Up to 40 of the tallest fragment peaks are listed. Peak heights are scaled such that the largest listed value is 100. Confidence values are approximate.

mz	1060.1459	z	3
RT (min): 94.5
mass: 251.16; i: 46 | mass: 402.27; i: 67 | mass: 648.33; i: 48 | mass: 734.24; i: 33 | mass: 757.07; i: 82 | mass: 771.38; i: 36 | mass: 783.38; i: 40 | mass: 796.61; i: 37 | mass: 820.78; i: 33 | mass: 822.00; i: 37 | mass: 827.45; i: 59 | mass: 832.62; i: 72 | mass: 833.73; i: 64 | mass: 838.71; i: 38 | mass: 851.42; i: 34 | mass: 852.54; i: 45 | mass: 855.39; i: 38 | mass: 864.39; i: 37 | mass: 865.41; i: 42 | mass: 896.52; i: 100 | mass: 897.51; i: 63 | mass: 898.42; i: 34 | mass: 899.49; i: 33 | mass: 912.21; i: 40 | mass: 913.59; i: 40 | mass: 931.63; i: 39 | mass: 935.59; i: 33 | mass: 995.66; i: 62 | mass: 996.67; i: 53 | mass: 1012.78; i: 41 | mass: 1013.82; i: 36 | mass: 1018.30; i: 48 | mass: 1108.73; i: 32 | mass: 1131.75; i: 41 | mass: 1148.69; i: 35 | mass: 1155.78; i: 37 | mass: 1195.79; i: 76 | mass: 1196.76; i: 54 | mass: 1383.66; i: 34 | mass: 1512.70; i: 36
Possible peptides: {"DAETAAGHEEEENEAEGDVSLVTM(+15.99)FVGGIR": "high"}
Mods: oxidation on M24
Chemical formula: C131H204N36O54S
Theoretical neutral mass: 3177.4044 Da
Intensity explained: 39%
Cleavages seen: 9 of 29
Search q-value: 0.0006
Source protein: Protoporphyrinogen oxidase (TGME49_272490, S8G9Y6)
Protein's organism: Toxoplasma gondii
Neutral mass: 3177.416 Da
Fragment annotation:
896.52  y8
757.07  b14++
1195.79  y11
402.27  y4
897.51  y8 isotope
995.66  y9
1196.76  y11 isotope
648.33  y6
855.39  y23+++
864.39  b9-H2O
1512.70  b14
1383.66  b13
1108.73  y10

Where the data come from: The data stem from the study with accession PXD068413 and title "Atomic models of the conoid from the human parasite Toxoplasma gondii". Sample origin: Toxoplasma gondii. Enzymatic digestion was performed using trypsin. Instrument used: Orbitrap Eclipse. Low-resolution MS/MS; allow 0.5 m/z on fragment masses.